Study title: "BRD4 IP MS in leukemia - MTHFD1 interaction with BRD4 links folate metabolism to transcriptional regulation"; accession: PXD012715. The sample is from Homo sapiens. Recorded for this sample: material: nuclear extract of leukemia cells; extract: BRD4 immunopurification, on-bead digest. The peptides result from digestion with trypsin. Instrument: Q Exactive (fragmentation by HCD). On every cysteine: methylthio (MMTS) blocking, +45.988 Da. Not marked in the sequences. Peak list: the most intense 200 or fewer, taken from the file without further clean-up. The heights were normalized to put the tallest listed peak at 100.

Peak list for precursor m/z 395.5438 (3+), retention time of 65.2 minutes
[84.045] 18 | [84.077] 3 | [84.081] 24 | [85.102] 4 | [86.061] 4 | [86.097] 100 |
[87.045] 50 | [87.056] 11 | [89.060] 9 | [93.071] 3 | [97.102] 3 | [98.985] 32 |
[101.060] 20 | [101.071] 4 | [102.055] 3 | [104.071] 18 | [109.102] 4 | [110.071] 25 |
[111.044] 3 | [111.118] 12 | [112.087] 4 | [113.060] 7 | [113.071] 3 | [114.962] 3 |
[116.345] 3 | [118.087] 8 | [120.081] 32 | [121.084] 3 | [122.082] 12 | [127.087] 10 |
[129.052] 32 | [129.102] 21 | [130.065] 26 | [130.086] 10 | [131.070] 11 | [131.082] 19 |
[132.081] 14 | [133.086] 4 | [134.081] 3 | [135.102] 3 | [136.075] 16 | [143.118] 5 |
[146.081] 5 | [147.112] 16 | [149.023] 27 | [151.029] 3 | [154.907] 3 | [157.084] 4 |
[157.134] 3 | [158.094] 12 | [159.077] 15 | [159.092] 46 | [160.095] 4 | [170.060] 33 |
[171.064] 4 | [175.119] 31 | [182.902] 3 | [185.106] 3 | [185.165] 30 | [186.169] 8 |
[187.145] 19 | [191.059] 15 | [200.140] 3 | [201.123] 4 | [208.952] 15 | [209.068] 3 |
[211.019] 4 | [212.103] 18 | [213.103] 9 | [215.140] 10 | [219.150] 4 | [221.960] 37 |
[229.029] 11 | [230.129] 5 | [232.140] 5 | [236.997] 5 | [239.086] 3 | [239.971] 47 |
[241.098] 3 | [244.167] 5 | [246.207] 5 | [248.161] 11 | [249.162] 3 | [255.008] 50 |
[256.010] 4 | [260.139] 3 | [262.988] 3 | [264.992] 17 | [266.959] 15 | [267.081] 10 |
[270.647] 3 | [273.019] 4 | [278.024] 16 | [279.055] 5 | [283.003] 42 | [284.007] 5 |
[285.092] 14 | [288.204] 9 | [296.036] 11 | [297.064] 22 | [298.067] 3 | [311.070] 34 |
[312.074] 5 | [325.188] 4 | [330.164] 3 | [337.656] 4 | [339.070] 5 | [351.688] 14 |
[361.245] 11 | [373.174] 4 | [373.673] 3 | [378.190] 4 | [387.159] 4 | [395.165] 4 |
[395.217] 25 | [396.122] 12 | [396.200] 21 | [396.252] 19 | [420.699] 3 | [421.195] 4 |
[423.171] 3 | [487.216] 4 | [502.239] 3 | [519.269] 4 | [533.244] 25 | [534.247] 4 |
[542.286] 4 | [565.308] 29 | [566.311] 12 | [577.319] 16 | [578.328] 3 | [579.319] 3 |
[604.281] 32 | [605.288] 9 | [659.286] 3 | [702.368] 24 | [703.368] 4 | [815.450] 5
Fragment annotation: no ion series assigned
Matches: not identified
Precursor neutral mass: 1183.610 Da